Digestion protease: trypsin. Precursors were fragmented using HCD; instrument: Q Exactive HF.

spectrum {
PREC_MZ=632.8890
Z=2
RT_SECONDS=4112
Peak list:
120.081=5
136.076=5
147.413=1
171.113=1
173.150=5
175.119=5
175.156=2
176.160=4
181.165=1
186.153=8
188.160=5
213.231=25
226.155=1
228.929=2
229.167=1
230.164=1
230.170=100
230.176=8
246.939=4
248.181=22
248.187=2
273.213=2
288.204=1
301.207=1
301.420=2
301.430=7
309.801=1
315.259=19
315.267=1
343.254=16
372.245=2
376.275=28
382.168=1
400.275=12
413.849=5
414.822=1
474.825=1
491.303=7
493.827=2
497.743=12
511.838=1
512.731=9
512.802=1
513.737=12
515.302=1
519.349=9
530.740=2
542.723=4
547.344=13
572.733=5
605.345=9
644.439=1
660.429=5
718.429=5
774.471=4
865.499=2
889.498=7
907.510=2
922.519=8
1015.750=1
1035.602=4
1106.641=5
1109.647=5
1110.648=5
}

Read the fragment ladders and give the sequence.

Charge 2+ and m/z 632.8890 put the neutral mass of the precursor at 1263.763 Da.

y series, C-terminal residue first, counted from water plus a proton (19.018):
y1 376.275: +357.257 = K(+229.16)
y2 491.303: +115.028 = D
y3 605.345: +114.042 = N
y4 718.429: +113.084 = L/I
y5 865.499: +147.070 = F
y6 922.519: +57.020 = G
From the last y ion up to MH+: 342.25 = L/I with the terminal +229.16

b series | from N-terminus | start H+ (1.007):
b1 343.254: +342.247 = L/I with the terminal +229.16
b2 400.275: +57.021 = G
b3 547.344: +147.069 = F
b4 660.429: +113.085 = L/I
b5 774.471: +114.042 = N
b6 889.498: +115.027 = D
Final b -> MH+ less water: 357.26 = K(+229.16)

The match is the peptide [TMT6plex]-IGFLNDK[TMT6plex]. Its calculated mass is 1263.759 Da. The steps do not tell L from I, so the letters chosen there are not shown by the ladders.

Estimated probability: 99%
Explained peaks:
Imm-F: 120.081
tag ion: 230.170
a1: 315.259
b1: 343.254
y1: 376.275
b2: 400.275
y2: 491.303
a3: 519.349
b3: 547.344
y3: 605.345
b4: 660.429
y4: 718.429
b5: 774.471
y5: 865.499
b6: 889.498
y6: 922.519